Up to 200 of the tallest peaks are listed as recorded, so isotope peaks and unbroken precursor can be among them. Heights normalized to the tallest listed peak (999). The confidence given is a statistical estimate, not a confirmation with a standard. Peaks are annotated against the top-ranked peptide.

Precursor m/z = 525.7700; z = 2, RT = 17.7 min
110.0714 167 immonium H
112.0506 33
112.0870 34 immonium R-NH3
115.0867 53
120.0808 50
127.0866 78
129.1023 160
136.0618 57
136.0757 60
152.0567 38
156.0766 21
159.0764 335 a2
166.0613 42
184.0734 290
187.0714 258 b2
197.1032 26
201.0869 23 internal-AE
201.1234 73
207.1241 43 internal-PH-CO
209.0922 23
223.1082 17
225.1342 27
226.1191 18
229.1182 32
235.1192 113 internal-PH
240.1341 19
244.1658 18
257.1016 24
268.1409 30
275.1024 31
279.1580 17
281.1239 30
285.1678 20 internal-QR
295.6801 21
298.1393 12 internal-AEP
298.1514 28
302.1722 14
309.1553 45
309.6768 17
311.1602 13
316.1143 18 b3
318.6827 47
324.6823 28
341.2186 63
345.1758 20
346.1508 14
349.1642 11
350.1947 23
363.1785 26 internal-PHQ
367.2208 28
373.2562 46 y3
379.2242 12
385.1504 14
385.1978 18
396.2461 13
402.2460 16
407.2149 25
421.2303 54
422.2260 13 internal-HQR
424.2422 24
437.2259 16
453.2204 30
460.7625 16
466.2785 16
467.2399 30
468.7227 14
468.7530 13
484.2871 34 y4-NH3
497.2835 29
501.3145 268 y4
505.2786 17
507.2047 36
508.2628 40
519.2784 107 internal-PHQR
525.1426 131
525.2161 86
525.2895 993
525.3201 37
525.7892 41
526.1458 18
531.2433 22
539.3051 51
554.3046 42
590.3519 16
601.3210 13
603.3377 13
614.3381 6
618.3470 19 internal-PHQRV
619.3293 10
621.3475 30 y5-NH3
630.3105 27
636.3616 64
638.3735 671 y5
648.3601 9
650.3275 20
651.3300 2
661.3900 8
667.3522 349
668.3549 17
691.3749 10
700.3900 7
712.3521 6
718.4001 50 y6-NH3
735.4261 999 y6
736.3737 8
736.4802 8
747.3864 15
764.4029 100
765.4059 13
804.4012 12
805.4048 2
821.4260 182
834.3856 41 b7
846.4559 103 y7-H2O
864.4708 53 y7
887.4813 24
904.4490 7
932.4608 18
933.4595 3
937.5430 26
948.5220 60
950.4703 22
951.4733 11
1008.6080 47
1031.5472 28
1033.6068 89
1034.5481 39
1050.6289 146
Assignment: DAEPHQRVV [confident]
PTMs: none
Elemental formula: C44H71N15O15
Calculated mass: 1049.5254 Da
Intensity explained: 41%
Bond coverage: 6 of 8
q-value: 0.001
Protein: EKC/KEOPS complex subunit LAGE3 (LAGE3, Q14657)
Observed mass: 1049.525 Da

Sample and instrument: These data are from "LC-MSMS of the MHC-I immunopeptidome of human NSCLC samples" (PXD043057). Sample origin: Homo sapiens. Sample details: material: lung tumor tissue; clinical group: non-small cell lung carcinoma; extract: MHC class I immunoprecipitation (W6/32), eluted peptides. The samples were not digested with a protease. Spectrometer: orbitrap.